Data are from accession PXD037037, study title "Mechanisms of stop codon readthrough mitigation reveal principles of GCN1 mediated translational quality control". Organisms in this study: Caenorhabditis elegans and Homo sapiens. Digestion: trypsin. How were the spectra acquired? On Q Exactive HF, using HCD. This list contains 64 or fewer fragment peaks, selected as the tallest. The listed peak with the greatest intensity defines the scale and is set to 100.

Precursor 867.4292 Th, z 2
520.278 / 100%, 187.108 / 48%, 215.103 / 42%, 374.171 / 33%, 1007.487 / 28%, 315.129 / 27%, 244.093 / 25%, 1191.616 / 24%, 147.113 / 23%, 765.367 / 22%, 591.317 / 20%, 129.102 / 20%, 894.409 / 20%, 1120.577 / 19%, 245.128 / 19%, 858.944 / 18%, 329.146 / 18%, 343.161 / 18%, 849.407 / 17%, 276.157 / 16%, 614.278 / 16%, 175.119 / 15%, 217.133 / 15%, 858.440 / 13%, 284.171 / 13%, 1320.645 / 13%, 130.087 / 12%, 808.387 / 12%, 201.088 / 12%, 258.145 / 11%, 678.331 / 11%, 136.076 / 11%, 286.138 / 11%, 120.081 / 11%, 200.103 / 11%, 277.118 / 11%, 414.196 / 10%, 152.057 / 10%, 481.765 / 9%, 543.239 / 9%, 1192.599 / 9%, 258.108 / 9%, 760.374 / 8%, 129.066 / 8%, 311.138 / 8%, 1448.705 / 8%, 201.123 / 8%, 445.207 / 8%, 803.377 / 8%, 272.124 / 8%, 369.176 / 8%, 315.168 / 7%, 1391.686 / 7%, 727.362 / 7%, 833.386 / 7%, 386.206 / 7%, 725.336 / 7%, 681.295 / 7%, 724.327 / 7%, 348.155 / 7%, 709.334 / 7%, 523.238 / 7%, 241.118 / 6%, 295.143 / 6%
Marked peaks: 147.113 (y1) | 284.171 (y2) | 678.331 (y5) | 765.367 (y6) | 894.409 (y7) | 1007.487 (y8) | 1120.577 (y9) | 1191.616 (y10) | 1320.645 (y11) | 1391.686 (y12) | 1448.705 (y13) | 760.374 (y14 2+) | 215.103 (b2) | 286.138 (b3) | 343.161 (b4) | 414.196 (b5) | 543.239 (b6) | 614.278 (b7) | 727.362 (b8) | 129.102 (y1-H2O) | 130.087 (y1-NH3) | 187.108 (a2) | 258.145 (a3) | 315.168 (a4) | 386.206 (a5) | 200.103 (int AGA) | 258.108 (int GAE) | 272.124 (int AEA) | 329.146 (int AGAE)
Candidate: DVAGAEALLESHQEHK (99%)
Modified residues: none
Formula: C73H116N22O27
Precursor error: +3.4 ppm
Share of listed intensity explained: 47%
Cleavages seen: 12 of 15
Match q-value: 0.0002
Observed mass: 1732.844 Da
Residues whose order the peaks leave open: D1-V2, H12-E14